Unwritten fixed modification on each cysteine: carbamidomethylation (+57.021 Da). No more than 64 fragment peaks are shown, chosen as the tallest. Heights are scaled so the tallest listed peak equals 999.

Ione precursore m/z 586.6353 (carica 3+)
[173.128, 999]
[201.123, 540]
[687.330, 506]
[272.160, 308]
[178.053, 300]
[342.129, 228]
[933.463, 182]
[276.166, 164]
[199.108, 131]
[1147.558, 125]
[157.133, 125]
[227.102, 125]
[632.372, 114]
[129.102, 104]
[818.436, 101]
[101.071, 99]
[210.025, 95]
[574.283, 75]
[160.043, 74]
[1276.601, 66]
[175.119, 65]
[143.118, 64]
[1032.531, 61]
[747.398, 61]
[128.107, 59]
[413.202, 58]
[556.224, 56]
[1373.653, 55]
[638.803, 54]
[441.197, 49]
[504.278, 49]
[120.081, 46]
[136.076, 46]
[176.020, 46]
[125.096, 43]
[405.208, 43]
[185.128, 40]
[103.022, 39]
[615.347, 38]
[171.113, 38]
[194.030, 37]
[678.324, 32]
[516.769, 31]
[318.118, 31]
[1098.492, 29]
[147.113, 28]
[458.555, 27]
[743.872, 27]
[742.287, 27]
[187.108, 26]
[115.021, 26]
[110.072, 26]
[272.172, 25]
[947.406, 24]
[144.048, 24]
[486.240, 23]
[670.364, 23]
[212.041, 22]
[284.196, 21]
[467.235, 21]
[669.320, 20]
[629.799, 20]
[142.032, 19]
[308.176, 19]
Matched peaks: 175.12 is y1+, 276.17 is y2+, 405.21 is y3+, 504.28 is y4+, 632.37 is y5+, 747.40 is y6+, 818.44 is y7+, 933.46 is y8+, 467.24 is y8++, 1032.53 is y9+, 516.77 is y9++, 1147.56 is y10+, 574.28 is y10++, 1276.60 is y11+, 638.80 is y11++, 1373.65 is y12+, 687.33 is y12++, 743.87 is y13++, 201.12 is b2+, 272.16 is b3+, 615.35 is y5-NH3+, 308.18 is y5-NH3++, 629.80 is y11-H2O++, 678.32 is y12-H2O++, 173.13 is a2+, 143.12 is VA-CO internal, 157.13 is AL-CO internal, 171.11 is VA internal, 185.13 is AL internal, 199.11 is PE-CO internal, 227.10 is PE internal, 284.20 is VAL internal, 342.13 is PED internal, 441.20 is PEDV internal, 556.22 is PEDVD internal
Suggested sequence: TVALPEDVDADKVETR
Confidence: confident, 99%
Other contenders: none
PTMs: none; Elemental formula: C74H124N20O29; Matched intensity: 76%; Bond coverage: 14 of 15; Precursor neutral mass: 1756.884 Da; Order taken from the database: T1-V2

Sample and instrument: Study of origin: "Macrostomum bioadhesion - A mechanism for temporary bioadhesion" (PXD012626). The material is from Macrostomum lignano. Recorded for this sample: strain: DV1; material: adhesive footprints. The protease here was trypsin. Acquisition details: instrument Q Exactive, fragmentation HCD.